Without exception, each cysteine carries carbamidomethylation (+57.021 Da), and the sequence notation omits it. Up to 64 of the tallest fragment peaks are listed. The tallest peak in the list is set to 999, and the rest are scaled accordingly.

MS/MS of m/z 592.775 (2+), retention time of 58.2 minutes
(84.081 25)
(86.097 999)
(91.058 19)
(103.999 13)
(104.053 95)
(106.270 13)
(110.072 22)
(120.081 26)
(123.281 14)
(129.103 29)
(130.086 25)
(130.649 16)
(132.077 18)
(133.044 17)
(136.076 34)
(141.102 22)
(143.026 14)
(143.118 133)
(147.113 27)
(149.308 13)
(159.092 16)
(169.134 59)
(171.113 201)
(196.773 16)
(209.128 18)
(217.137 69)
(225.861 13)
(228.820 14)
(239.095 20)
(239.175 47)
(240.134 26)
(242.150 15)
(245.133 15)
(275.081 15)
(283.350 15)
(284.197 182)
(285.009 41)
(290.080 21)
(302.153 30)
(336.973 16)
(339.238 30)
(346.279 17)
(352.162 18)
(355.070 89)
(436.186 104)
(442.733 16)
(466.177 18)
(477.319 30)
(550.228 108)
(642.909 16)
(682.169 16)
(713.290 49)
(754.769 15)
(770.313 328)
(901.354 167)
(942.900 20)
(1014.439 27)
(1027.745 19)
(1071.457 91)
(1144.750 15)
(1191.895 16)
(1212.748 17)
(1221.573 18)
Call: IGLMGYNCEK (confidence 0.99)
Monoisotopic mass: 1183.5366 Da
Explained intensity: 77%
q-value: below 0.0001
Stretches of unproven order: C8-E9
Annotation: 84.081 (immonium K-NH3), 86.097 (immonium L/I), 104.053 (immonium M), 129.103 (y1-H2O), 130.086 (y1-NH3), 133.044 (immonium C(cam)), 136.076 (immonium Y), 143.118 (a2), 147.113 (y1), 171.113 (b2), 217.137 (int. LM-CO), 245.133 (int. LM), 275.081 (int. NC), 284.197 (b3), 290.080 (int. CE), 302.153 (int. GLM), 436.186 (y3), 466.177 (int. MGYN), 550.228 (y4), 713.290 (y5), 770.313 (y6), 901.354 (y7), 1014.439 (y8), 1071.457 (y9)

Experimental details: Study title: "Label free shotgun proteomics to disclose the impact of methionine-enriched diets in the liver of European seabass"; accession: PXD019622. Origin (species): Dicentrarchus labrax. Recorded for this sample: material: liver; time: 85 days of feeding. Proteolysis was carried out with trypsin. Data were collected on Q Exactive.